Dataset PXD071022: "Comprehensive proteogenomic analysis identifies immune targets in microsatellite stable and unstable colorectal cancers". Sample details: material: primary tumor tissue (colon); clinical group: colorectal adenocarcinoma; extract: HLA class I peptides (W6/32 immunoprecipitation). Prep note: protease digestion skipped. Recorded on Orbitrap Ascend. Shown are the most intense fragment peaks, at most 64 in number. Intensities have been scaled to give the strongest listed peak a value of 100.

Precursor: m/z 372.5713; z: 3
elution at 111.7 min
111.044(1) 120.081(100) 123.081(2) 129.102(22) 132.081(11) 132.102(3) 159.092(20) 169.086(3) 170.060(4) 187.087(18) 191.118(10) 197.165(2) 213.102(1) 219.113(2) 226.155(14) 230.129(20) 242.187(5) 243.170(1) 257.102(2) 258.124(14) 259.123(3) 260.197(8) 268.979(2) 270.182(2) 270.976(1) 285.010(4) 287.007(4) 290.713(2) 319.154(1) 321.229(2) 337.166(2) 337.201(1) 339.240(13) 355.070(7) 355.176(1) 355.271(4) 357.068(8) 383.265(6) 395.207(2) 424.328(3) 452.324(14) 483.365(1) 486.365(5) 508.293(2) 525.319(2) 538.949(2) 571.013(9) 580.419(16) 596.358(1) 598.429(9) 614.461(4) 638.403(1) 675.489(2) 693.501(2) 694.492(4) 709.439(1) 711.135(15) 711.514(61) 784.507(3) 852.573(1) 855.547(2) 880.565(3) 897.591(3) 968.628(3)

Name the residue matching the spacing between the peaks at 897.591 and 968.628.
The gap is 71.037, which matches alanine (A), residue mass 71.037.

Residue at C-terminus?
The residue is leucine or isoleucine (L/I).

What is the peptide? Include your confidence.
FAWPKILKI
Assignment confidence: confident

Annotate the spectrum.
F immonium 120.08, y6 711.51, W immonium 159.09, internal AW-CO 230.13, internal PKILK 580.42, internal PK 226.16, internal AW 258.12, internal PKIL 452.32, internal PKI 339.24, a2 191.12, y2 260.20, y4 486.37, y2-H2O 242.19, y5 614.46, y6-NH3 694.49, y3-H2O 355.27, y7-NH3 880.57, y7 897.59, y8 968.63, y1 132.10, b2 219.11, internal WPKI 525.32, internal KILK 483.37, y2-NH3 243.17, internal AWP 355.18

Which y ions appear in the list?
y1, y2, y4, y5, y6, y7 and y8.

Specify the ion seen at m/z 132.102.
The m/z 132.102 peak is y1, meaning the last residue (I), charge 1+.

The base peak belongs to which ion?
The signal at m/z 120.081 is annotated F immonium: the immonium ion of phenylalanine.